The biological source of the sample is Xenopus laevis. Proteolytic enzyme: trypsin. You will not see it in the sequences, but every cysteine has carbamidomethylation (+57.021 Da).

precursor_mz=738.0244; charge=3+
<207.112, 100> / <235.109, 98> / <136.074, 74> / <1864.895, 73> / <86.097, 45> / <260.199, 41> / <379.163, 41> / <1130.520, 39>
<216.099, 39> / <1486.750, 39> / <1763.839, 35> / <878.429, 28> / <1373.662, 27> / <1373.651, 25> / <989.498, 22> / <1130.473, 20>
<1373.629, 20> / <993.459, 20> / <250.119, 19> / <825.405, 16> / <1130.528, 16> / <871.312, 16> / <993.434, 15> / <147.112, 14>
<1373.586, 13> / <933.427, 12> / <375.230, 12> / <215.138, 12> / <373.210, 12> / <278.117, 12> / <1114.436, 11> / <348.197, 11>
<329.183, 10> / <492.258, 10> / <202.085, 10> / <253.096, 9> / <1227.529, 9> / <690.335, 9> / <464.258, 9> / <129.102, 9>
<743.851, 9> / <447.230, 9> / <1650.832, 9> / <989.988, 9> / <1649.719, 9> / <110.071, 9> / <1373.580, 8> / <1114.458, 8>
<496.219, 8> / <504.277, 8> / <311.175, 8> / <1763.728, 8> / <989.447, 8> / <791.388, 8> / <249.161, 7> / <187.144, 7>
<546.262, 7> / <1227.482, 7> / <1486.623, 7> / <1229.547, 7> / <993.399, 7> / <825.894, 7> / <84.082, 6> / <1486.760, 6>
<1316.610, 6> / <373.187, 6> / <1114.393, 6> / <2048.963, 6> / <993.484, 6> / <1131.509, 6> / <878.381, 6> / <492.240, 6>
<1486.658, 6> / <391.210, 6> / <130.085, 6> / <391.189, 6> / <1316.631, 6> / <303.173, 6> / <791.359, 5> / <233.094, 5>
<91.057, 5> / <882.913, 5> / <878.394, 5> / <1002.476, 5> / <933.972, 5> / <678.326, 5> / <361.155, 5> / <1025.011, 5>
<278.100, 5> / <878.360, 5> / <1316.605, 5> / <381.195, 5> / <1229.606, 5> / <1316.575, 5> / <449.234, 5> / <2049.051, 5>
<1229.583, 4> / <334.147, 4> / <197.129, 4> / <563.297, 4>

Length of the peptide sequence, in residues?
Its length is 20 residues.

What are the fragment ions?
{"imm(K-NH3)": 84.082, "imm(L/I)": 86.097, "imm(H)": 110.071, "y1-H2O": 129.102, "y1-NH3": 130.085, "imm(Y)": 136.074, "y1": 147.112, "IT-CO internal": 187.144, "IT-H2O internal": 197.129, "a2": 207.112, "IT internal": 215.138, "TN internal": 216.099, "b2": 235.109, "NY-CO internal": 250.119, "HD internal": 253.096, "y2": 260.199, "NY internal": 278.117, "ITN-H2O internal": 311.175, "ITN internal": 329.183, "b3": 348.197, "TNY-H2O internal": 361.155, "y3": 375.230, "TNY internal": 379.163, "GSVH internal": 381.195, "b4": 449.234, "y4": 504.277, "b5-NH3": 546.262, "b5": 563.297, "y13-H2O²⁺": 678.326, "y6": 690.335, "y14²⁺": 743.851, "y7": 791.388, "y15²⁺": 825.405, "y15²⁺ iso1": 825.894, "y8": 878.394, "b8-H2O": 878.429, "y18²⁺": 989.498, "y18²⁺ iso1": 989.988, "y9": 993.434, "y19²⁺": 1025.011, "y10": 1130.473, "y11": 1229.547, "y12": 1316.605, "b12-H2O": 1316.631, "y13": 1373.629, "y14": 1486.658, "y15": 1649.719, "y16": 1763.839, "y17": 1864.895, "y19": 2048.963}

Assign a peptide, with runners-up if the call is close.
YAITNYIGSVHDSTGEEDLK (0.99)

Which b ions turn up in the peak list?
b2, b3, b4 and b5.

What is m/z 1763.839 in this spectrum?
Peak at m/z 1763.839, assigned y16: the last 16 residues (NYIGSVHDSTGEEDLK), charge 1+.

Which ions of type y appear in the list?
y1, y2, y3, y4, y6, y7, y8, y9, y10, y11, y12, y13, y14, y15, y16, y17, y18 and y19.